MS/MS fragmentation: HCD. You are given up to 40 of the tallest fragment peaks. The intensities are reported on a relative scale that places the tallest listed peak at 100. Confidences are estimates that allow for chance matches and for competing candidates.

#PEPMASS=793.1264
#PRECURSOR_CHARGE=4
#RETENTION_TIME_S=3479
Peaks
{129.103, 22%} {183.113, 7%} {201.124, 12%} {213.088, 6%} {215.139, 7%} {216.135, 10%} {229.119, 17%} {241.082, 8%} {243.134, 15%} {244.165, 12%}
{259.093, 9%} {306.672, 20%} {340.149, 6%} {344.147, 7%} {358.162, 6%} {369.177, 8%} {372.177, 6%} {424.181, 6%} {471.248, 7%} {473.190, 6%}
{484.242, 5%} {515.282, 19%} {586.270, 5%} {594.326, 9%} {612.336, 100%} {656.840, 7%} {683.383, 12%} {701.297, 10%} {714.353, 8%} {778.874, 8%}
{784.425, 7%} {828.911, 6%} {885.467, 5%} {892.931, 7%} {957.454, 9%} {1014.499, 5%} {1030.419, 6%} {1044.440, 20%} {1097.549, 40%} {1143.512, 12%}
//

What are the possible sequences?
  IDIEDDLDDVIEEVEDSKPDTTAPPSSPK, 98%

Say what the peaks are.
- y6, 612.34
- y11, 1097.55
- y1-H2O, 129.10
- y6++, 306.67
- b9, 1044.44
- y5, 515.28
- b2, 229.12
- IE internal, 243.13
- y2, 244.17
- a2, 201.12
- y7, 683.38
- b10, 1143.51
- SK internal, 216.14
- b6, 701.30
- y6-H2O, 594.33
- y18++, 957.45
- EE internal, 259.09
- y14++, 714.35
- PPSS internal, 369.18
- y15++, 778.87
- EE-H2O internal, 241.08
- IE-CO internal, 215.14
- y13++, 656.84
- y17++, 892.93
- DDL internal, 344.15
- y8, 784.43
- b4, 471.25
- DIE-H2O internal, 340.15
- PD internal, 213.09
- DIE internal, 358.16
- IEE internal, 372.18
- DIED internal, 473.19
- y9, 885.47
- b5, 586.27

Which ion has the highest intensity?
That's y6 at m/z 612.336, in other words the last 6 residues (PPSSPK), charge 1+.

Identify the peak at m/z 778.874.
The peak at m/z 778.874 is assigned to y15++, which represents the last 15 residues (EDSKPDTTAPPSSPK), charge 2+.

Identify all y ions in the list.
y2, y5, y6, y7, y8, y9, y11, y13, y14, y15, y17 and y18.

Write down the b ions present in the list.
b2, b4, b5, b6, b9 and b10.